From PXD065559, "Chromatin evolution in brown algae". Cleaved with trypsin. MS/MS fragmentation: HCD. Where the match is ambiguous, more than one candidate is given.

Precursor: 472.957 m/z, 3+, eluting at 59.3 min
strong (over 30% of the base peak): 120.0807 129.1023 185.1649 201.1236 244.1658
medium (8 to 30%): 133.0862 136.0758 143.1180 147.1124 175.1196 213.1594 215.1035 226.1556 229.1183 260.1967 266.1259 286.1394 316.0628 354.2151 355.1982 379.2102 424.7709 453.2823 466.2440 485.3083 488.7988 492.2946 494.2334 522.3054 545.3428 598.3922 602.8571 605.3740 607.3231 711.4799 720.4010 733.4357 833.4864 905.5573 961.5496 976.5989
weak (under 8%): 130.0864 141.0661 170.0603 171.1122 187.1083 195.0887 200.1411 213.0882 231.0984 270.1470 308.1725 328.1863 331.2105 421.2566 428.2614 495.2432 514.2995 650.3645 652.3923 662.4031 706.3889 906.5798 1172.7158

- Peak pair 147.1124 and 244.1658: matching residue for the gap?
  That is a gap of 97.0534, so it matches proline (P) (residue mass 97.0528).

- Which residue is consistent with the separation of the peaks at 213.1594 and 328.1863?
  A difference of 115.0269 is observed; it matches aspartate (D), residue mass 115.0269.

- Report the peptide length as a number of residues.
  Peptide length = 13 residues.

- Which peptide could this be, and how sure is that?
  1) LVDIAGHILLQPK - 99%

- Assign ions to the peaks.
  129.10  y1-18
130.09  y1-17
147.11  y1
185.16  a2
187.11  int. VD-28
195.09  int. GH
201.12  int. DI-28
213.16  b2
215.10  int. VD
226.16  y2-18
229.12  int. DI
244.17  y2
266.13  int. AGH
308.17  int. GHI
328.19  b3
354.22  y3-18
355.20  y3-17
379.21  int. IAGH
421.26  int. GHIL
424.77  y7(2+)
453.28  y8(2+)
485.31  y4
488.80  y9(2+)
545.34  y10(2+)
598.39  y5
602.86  y11(2+)
652.39  y12(2+)
706.39  b7
711.48  y6
905.56  y8
976.60  y9

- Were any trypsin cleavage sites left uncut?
  None.